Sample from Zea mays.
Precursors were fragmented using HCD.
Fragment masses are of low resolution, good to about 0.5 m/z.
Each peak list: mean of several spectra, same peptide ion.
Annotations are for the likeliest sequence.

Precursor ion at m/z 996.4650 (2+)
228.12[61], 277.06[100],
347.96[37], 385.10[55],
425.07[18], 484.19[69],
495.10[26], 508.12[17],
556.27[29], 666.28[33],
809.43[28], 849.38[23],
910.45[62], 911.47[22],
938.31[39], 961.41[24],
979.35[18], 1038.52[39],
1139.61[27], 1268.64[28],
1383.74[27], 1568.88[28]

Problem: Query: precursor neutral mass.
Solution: Applying (m/z − 1.00728) × 2 yields 1990.915 Da.

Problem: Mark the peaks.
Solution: 228.12 b2, 277.06 y2, 495.10 y4, 849.38 b15-H2O^2+, 910.45 b8, 911.47 b8 13C, 1038.52 b9, 1139.61 b10, 1268.64 b11, 1383.74 b12, 1568.88 b14

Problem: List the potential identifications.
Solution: VKVEVVQQQTEDNAM(ox)EE (confidence 99%)

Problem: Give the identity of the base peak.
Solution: You are looking at y2 at m/z 277.06, which corresponds to the last 2 residues (EE), charge 1+.